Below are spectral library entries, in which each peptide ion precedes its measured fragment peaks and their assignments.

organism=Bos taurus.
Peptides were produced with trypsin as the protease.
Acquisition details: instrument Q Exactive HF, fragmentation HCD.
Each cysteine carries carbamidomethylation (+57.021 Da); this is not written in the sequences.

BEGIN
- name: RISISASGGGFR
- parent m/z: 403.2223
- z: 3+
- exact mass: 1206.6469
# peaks
141.066,159|143.118,147|145.061,115|147.112,262|155.082,76
155.118,91|157.133,78|158.093,242 y1-NH3|159.076,381|159.090,121
171.112,79|173.128,288|175.119,935 y1|183.113,93|183.149,94
185.081,120|199.180,75|201.123,495|203.067,55|211.144,67
215.116,61|217.618,172|217.644,287|219.079,78|219.148,141
229.118,75|256.093,130|270.192,71 b2|271.176,109|274.102,87
288.203,697|304.110,136|305.162,80 y2-NH3|322.185,84 y2|324.134,66
357.225,374 b3|379.208,125 y3|399.689,68|401.288,450|426.236,64
436.229,466 y4|442.312,277 a4|466.121,70|470.309,381 b4|493.250,714 y5
529.347,96 a5|532.328,609|539.332,445 b5-H2O|551.259,124|557.340,458 b5
561.279,181|563.287,109|578.306,152|580.284,516 y6|587.299,71
600.383,279 a6|628.377,284 b6|641.298,74|647.353,1000|651.321,126 y7
716.368,94|734.380,371|744.363,86|798.365,80
END
Confidence: 99%

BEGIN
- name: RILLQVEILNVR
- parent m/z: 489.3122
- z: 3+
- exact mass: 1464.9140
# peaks
147.113,303|169.133,557|175.120,338 y1|181.596,248|197.127,342
201.123,401|207.113,707|281.393,202|283.266,201|304.131,1000
383.278,206 b3|394.541,215|469.644,204|496.359,339 b4|501.314,513 y4
547.309,626|614.396,266 y5|624.419,508 b5|646.378,472|691.377,227
701.320,225|743.438,926 y6|1001.398,228
END
Confidence: 99%

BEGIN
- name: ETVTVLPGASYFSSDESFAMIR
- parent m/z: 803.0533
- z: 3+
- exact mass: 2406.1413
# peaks
155.081,242 internal PG|173.128,377 internal TV-CO|175.119,900 y1|183.150,313 internal LP-CO|185.165,674 internal VL-CO
187.145,296|197.129,286|201.124,298 internal TV|208.050,245|211.144,218 internal LP
213.087,309 b2-H2O|213.160,448 internal VL|215.139,381|226.118,478 internal PGA|228.135,424
231.345,245|242.117,223|250.120,236|288.203,405 y2|295.140,281
304.095,467|304.137,746|312.155,255 b3-H2O|330.352,193|340.186,217
375.208,304|395.193,452|413.203,685 b4-H2O|490.281,531 y4|494.260,697
512.273,681 b5-H2O|530.276,221 b5|562.237,232|597.292,252|625.356,415 b6-H2O
637.357,348 y5|643.365,322 b6|724.387,576 y6|853.429,591 y7|935.448,292
968.454,509 y8|1055.477,660 y9|1142.515,1000 y10|1143.502,485|1289.578,627 y11
1539.628,299
END
Confidence: 99%